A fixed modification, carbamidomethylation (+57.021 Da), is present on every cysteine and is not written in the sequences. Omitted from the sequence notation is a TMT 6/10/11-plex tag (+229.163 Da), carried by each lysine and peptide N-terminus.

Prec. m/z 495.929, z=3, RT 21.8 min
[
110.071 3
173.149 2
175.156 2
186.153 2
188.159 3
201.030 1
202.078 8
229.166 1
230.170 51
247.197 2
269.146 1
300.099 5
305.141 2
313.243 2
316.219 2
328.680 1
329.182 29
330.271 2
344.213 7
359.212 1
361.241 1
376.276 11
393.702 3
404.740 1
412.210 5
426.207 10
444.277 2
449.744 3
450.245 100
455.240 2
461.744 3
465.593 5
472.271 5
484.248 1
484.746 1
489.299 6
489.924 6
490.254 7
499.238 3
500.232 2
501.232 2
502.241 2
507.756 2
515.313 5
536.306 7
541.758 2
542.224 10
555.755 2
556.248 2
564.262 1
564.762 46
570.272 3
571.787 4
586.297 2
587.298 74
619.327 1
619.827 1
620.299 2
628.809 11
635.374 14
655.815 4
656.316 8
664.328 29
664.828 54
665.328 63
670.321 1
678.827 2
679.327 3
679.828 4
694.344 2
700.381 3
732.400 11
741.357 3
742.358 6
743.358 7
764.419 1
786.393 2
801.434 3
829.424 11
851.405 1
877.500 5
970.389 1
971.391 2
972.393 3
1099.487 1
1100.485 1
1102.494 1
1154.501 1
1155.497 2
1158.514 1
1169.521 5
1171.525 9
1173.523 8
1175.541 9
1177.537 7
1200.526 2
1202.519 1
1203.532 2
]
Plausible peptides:
  NQDIEVCK and a sodium ion in place of a proton (+21.982 Da), position not fixed by the fragments: probable, 90%
Neutral mass: 1484.765 Da
Labelled peaks: 376.276 -> y1 | 536.306 -> y2 | 635.374 -> y3 | 786.393 -> y4 | 393.702 -> y4(2+) | 450.245 -> y5(2+) | 507.756 -> y6(2+) | 571.787 -> y7(2+) | 344.213 -> b1 | 472.271 -> b2 | 587.298 -> b3 | 700.381 -> b4 | 851.405 -> b5 | 455.240 -> b2-NH3 | 570.272 -> b3-NH3 | 316.219 -> a1 | 444.277 -> a2 | 489.924 -> precursor-H2O(3+) | 490.254 -> precursor-NH3(3+) | 230.170 -> intact tag

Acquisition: The sample derives from Chryseobacterium sp. P567. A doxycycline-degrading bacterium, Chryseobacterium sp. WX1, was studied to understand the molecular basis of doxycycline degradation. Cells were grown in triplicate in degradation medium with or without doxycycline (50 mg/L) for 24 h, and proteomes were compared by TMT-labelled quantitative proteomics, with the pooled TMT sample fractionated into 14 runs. Sample details: strain: WX1; material: cells; time: 24 h; medium: doxycycline degradation medium. Proteolysis: trypsin. The instrument in this experiment was Orbitrap Exploris 480; ions were fragmented by HCD.